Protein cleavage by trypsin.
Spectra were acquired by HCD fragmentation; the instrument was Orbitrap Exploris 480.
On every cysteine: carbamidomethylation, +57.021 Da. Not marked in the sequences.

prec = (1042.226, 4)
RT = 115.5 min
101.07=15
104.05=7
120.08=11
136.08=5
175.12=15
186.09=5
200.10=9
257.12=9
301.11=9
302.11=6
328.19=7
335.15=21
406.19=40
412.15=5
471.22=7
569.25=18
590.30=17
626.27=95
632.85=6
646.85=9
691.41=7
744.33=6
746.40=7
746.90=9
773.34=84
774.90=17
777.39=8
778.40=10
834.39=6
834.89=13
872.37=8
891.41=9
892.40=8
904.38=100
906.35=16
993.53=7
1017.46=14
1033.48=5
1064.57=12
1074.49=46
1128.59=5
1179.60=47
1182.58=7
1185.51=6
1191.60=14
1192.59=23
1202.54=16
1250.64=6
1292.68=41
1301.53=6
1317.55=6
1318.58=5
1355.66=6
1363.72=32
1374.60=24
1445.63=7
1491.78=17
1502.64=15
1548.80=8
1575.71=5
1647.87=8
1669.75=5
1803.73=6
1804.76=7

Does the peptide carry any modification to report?
No, none to report.

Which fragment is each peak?
175.12,y1 +R
335.15,y2 +C
406.19,y3 +A
569.25,y4 +Y
626.27,y5 +G
773.34,y6 +F
904.38,y7 +M
1017.46,y8 +I
1074.49,y9 +G
1202.54,y10 +Q
1374.60,y12 +GD
1445.63,y13 +A
1502.64,y14 +G
1803.73,y17 +GDE
328.19,b3 +IDV
691.41,b6 +LLH
993.53,b9 +SQS
1064.57,b10 +A
1179.60,b11 +D
590.30,b11^2+
1292.68,b12 +I
646.85,b12^2+
1363.72,b13 +A
1491.78,b14 +Q
746.40,b14^2+
1548.80,b15 +G
774.90,b15^2+
1647.87,b16 +V
1185.51,y10-NH3
186.09,internal QG
200.10,internal AQ
257.12,internal QQ
301.11,internal QGD
101.07,imm. Q
104.05,imm. M
120.08,imm. F
136.08,imm. Y
746.90,b14^2+ isotope

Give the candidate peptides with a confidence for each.
IDVLLHSQSADIAQGVDSAADQQGDEGAGDQGIMFGYACR, very strong, 99%

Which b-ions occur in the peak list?
b3, b6, b9, b10, b11, b12, b13, b14, b15 and b16.

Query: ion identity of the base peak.
The peak at m/z 904.38 is y7: the last 7 residues (MFGYACR), charge 1+.

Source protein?
Methionine adenosyltransferase (metK, Q1MMC2, Rhizobium johnstonii), residues 112 to 151 (not unique: other genes encoding it, 5).

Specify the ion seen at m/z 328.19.
The peak at m/z 328.19 belongs to b3, i.e. the first 3 residues (IDV), charge 1+.